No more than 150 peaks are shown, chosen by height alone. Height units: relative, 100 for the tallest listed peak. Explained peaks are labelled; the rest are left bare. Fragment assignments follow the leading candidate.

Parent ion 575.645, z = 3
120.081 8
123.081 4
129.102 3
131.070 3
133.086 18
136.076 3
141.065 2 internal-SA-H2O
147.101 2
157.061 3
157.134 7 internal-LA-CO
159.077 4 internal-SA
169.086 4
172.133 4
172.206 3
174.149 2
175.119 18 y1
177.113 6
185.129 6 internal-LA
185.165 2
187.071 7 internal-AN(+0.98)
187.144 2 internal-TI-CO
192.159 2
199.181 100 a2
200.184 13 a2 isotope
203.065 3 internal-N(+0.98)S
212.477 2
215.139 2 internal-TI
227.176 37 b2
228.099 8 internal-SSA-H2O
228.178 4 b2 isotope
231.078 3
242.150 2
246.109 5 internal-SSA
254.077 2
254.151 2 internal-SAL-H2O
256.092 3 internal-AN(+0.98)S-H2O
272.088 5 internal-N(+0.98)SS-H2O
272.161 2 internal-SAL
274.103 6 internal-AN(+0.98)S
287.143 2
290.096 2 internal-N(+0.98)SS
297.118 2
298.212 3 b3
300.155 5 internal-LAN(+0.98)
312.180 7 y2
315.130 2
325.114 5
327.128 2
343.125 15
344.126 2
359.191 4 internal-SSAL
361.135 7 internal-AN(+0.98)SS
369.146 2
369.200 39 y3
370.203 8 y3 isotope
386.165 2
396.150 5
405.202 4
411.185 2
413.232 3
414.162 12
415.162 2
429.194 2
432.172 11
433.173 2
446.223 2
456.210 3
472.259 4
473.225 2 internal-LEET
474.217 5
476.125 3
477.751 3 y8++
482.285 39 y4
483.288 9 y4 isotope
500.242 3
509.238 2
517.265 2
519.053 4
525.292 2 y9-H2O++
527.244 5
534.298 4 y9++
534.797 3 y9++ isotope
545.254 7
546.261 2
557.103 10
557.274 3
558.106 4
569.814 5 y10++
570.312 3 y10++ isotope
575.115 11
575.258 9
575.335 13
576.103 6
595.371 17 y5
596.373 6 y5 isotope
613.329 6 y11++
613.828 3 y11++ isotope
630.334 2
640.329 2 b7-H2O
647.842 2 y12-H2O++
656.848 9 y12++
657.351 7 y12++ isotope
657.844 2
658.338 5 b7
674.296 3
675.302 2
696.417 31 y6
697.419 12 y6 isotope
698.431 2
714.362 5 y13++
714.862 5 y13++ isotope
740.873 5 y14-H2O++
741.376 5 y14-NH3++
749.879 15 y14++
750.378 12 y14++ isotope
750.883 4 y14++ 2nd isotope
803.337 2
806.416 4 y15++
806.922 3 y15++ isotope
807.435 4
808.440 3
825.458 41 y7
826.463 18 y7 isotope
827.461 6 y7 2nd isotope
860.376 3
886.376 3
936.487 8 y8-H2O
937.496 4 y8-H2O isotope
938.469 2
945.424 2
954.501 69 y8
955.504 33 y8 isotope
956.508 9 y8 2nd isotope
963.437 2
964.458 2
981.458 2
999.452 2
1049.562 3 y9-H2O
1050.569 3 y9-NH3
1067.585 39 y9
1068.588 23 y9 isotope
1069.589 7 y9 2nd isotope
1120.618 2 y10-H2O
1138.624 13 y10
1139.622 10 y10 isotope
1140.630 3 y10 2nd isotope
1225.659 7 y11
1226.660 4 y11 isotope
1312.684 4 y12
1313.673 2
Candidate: LLAN(+0.98)SSALEETILGHR [confident, 99%]
PTMs: deamidation on N4
Molecular formula: C74H125N21O26
Theoretical neutral mass: 1723.9105 Da
Share of listed intensity explained: 74%

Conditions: The analysed material came from Cricetulus griseus. Protease used: trypsin. Measured on Q Exactive HF-X.